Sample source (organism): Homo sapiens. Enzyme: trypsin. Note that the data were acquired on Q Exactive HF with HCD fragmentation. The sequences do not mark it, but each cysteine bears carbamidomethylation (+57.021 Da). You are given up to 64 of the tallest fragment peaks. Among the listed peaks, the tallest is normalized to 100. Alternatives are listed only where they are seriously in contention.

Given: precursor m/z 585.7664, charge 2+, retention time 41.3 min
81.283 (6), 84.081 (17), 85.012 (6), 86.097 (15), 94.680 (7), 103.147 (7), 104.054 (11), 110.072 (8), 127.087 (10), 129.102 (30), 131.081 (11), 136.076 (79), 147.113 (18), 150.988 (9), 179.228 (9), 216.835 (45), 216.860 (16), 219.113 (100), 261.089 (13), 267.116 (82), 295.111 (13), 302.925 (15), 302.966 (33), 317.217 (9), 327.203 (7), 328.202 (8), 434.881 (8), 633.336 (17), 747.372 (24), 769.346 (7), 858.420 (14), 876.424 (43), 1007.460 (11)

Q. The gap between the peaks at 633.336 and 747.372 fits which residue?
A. Observed 114.036, residue mass 114.043, matched to asparagine (N).

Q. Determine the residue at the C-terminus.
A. That is lysine (K).

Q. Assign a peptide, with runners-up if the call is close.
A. YMENGMQAVK
Est. probability: 99%
Next best: none

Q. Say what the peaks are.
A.
267.116,a2+
136.076,Imm-Y
876.424,y8+
129.102,y1-H2O+
747.372,y7+
147.113,y1+
84.081,Imm-K-NH3
633.336,y6+
858.420,y8-H2O+
295.111,b2+
261.089,internal ME
1007.460,y9+
104.054,Imm-M
317.217,y3+

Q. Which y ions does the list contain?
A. y1, y3, y6, y7, y8 and y9.